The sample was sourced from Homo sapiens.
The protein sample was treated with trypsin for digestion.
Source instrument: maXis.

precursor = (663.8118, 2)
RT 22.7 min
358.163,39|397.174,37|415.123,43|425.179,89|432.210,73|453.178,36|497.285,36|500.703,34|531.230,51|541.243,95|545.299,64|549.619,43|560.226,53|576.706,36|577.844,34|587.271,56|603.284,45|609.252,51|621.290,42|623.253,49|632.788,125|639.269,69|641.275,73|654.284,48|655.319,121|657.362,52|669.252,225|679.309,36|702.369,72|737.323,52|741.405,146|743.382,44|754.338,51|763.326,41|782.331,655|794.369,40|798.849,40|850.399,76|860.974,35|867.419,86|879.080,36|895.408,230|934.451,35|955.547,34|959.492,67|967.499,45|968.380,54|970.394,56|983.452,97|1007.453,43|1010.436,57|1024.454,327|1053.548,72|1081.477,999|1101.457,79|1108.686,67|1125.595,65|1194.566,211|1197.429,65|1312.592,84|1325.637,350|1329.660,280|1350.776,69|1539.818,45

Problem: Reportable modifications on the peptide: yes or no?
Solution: No, none to report.

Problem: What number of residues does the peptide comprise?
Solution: It has 12 residues.

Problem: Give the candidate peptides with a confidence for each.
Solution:
* ADTHDEILEGLN	0.99

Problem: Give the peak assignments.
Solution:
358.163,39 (int(DEI))|397.174,37 (?)|415.123,43 (?)|425.179,89 (b4)|432.210,73 (y4)|453.178,36 (?)|497.285,36 (?)|500.703,34 (?)|531.230,51 (?)|541.243,95 (b10^2)|545.299,64 (y5)|549.619,43 (?)|560.226,53 (?)|576.706,36 (?)|577.844,34 (?)|587.271,56 (?)|603.284,45 (?)|609.252,51 (?)|621.290,42 (?)|623.253,49 (?)|632.788,125 (?)|639.269,69 (?)|641.275,73 (?)|654.284,48 (?)|655.319,121 (?)|657.362,52 (?)|669.252,225 (b6)|679.309,36 (?)|702.369,72 (?)|737.323,52 (?)|741.405,146 (?)|743.382,44 (?)|754.338,51 (a7)|763.326,41 (?)|782.331,655 (b7)|794.369,40 (?)|798.849,40 (?)|850.399,76 (?)|860.974,35 (?)|867.419,86 (a8)|879.080,36 (?)|895.408,230 (b8)|934.451,35 (?)|955.547,34 (?)|959.492,67 (?)|967.499,45 (?)|968.380,54 (?)|970.394,56 (?)|983.452,97 (?)|1007.453,43 (?)|1010.436,57 (?)|1024.454,327 (b9)|1053.548,72 (?)|1081.477,999 (b10)|1101.457,79 (?)|1108.686,67 (?)|1125.595,65 (?)|1194.566,211 (b11)|1197.429,65 (?)|1312.592,84 (?)|1325.637,350 (?)|1329.660,280 (?)|1350.776,69 (?)|1539.818,45 (?)

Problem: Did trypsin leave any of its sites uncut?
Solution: No missed sites.

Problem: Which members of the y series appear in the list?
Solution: y4 and y5.

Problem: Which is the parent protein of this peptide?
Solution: Alpha-1-antitrypsin (SERPINA1, P01009), residues 94 to 105.